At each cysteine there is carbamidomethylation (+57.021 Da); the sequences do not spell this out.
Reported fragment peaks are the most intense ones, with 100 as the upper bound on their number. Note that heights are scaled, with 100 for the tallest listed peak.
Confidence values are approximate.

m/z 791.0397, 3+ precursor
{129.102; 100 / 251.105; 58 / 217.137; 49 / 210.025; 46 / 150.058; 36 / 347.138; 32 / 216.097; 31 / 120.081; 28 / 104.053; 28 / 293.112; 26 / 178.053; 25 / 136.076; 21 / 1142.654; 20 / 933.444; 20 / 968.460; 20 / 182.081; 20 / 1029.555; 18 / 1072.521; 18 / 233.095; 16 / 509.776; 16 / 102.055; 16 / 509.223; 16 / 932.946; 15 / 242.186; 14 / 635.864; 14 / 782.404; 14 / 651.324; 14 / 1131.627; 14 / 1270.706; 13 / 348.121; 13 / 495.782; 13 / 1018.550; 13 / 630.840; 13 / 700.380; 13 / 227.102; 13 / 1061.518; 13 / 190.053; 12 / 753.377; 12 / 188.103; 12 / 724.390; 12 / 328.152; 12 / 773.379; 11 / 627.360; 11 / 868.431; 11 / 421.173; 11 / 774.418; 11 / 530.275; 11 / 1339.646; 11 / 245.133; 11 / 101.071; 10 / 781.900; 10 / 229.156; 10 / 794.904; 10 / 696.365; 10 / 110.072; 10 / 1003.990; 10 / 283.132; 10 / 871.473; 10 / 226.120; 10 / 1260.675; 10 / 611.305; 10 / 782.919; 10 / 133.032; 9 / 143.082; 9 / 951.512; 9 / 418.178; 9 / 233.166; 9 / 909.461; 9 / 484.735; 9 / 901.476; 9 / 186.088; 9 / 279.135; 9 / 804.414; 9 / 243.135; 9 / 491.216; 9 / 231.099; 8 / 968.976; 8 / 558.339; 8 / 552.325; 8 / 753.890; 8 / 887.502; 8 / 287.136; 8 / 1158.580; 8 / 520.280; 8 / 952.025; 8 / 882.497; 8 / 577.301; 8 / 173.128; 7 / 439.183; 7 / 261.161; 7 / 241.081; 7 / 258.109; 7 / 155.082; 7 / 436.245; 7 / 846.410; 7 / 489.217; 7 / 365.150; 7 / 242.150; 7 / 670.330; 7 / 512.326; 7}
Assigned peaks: 150.06 is y1 +M, 251.11 is y2 +T, 365.15 is y3 +N, 245.13 is b2 +ML, 558.34 is b5 +KGK, 871.47 is b8 +NQA, 436.25 is b8²⁺, 1018.55 is b9 +F, 509.78 is b9²⁺, 1131.63 is b10 +I, 1260.68 is b11 +E, 630.84 is b11²⁺, 696.37 is b12²⁺ +M, 753.38 is b13²⁺ +N, 868.43 is b15²⁺ +TE, 932.95 is b16²⁺ +E, 968.46 is b17²⁺ +A, 1003.99 is b18²⁺ +A, 233.10 is y2-H2O, 347.14 is y3-H2O, 348.12 is y3-NH3, 418.18 is y4-H2O, 489.22 is y5-H2O, 794.90 is b14-H2O²⁺, 217.14 is a2, 287.14 is internal ANT, 101.07 is Imm-Q, 102.06 is Imm-E, 104.05 is Imm-M, 120.08 is Imm-F, 933.44 is b16²⁺ 13C
Hits:
1) MLKGKNQAFIEMNTEEAANTM (confident, 99%)
Mods: none | Theoretical neutral mass: 2370.1018 Da | Precursor error: -1.9 ppm | Share of listed intensity explained: 37% | Bond coverage: 14 of 20 | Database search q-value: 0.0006 | Protein match: Polypyrimidine tract-binding protein 1 (PTBP1, P26599) | Position in protein: 90-110 | Observed mass: 2370.097 Da

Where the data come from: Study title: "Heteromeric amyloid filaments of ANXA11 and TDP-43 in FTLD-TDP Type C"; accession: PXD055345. The sample analysed here came from Homo sapiens. Recorded for this sample: material: prefrontal cortex, sarkosyl-insoluble filament extract; clinical group: FTLD-TDP type C; extract: sarkosyl-insoluble, chymotrypsin digest; fraction: 4. Protein digestion was performed with chymotrypsin. Instrument: Q Exactive Plus (fragmentation by HCD).